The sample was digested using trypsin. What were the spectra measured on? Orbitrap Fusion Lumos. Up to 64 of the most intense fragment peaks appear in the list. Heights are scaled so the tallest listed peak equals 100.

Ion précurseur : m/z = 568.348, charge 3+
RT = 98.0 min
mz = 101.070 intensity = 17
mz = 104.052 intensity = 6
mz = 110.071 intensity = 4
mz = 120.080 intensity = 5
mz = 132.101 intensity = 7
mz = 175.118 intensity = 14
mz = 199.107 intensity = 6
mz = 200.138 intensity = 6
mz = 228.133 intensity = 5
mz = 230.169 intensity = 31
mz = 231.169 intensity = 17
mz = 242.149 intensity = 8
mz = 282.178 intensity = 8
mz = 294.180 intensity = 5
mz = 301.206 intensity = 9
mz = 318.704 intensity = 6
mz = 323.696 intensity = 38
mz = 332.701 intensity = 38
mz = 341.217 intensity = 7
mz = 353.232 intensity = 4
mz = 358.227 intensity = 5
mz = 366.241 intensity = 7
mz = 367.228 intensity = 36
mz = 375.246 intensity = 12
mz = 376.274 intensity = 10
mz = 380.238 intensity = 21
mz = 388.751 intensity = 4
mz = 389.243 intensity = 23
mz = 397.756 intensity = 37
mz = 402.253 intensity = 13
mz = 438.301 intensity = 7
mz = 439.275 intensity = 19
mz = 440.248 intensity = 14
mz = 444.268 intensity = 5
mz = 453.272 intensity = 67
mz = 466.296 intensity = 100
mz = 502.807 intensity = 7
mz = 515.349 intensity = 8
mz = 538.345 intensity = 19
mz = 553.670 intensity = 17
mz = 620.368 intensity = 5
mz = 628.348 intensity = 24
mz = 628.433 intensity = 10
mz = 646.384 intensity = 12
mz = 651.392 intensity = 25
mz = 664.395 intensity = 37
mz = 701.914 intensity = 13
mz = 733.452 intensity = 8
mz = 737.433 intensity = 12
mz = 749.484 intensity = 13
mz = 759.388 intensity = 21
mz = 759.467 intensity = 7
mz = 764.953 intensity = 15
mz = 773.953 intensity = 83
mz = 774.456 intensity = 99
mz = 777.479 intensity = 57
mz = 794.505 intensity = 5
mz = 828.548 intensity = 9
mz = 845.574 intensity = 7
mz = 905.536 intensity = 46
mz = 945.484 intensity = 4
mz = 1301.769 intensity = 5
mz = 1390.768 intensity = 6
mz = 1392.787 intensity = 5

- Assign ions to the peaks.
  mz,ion
175.12,y1 +R
845.57,y5
538.35,y7++ +MV
1301.77,y9 +PE
651.39,y9++
701.91,y10++ +T
301.21,b1 +[+229.1629]-A
402.25,b2 +T
628.35,b4 +PE
759.39,b5 +M
945.48,b7 +VS
764.95,b10++ +LLK[+229.1629]
515.35,y2-NH3
628.43,y3-NH3
828.55,y5-NH3
104.05,immonium M
230.17,cleaved tag

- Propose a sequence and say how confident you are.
  [+229.1629]-ATPEMVSLLK[+229.1629]R
How sure: 0.99
Lower-ranked matches: none in contention

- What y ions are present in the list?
  y1, y5, y7, y9 and y10.